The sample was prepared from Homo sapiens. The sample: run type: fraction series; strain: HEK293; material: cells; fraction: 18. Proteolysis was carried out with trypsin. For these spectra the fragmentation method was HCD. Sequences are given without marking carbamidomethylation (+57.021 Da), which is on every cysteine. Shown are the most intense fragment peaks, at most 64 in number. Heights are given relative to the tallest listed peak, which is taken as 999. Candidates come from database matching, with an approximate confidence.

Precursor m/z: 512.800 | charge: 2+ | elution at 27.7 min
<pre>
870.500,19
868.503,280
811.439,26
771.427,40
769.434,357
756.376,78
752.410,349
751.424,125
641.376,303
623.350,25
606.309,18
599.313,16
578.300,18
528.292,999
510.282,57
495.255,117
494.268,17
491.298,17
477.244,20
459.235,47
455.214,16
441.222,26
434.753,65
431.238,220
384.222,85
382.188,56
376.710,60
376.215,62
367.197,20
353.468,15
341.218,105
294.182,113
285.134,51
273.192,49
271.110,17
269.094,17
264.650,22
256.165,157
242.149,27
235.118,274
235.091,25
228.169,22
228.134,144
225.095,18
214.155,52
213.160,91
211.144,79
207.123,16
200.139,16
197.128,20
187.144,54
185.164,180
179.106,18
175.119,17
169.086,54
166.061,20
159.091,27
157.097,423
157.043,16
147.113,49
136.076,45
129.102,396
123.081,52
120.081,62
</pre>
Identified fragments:
m/z 147.113: y1 +K
m/z 294.182: y2 +F
m/z 431.238: y3 +H
m/z 528.292: y4 +P
m/z 264.650: y4^2
m/z 641.376: y5 +I
m/z 769.434: y6 +Q
m/z 868.503: y7 +V
m/z 434.753: y7^2
m/z 157.097: b1 +[+43.0058]-L
m/z 256.165: b2 +V
m/z 384.222: b3 +Q
m/z 510.282: y4-18
m/z 752.410: y6-17
m/z 376.710: y6-17^2
m/z 367.197: b3-17
m/z 129.102: a1
m/z 228.169: a2
m/z 200.139: internal VQ-28
m/z 207.123: internal PH-28
m/z 211.144: internal IP
m/z 214.155: internal QI-28
m/z 228.134: internal VQ
m/z 235.118: internal PH
m/z 242.149: internal QI
m/z 285.134: internal HF
m/z 341.218: internal VQI
m/z 382.188: internal PHF
m/z 120.081: immonium F
Likeliest peptide: [+43.0058]-LVQIPHFK
Confidence: 99%
Calculated mass: 1023.5866 Da | Cleavages seen: 7 of 7 | From protein: Zinc finger protein ZPR1 (ZPR1, O75312) | Order not shown by the fragments: none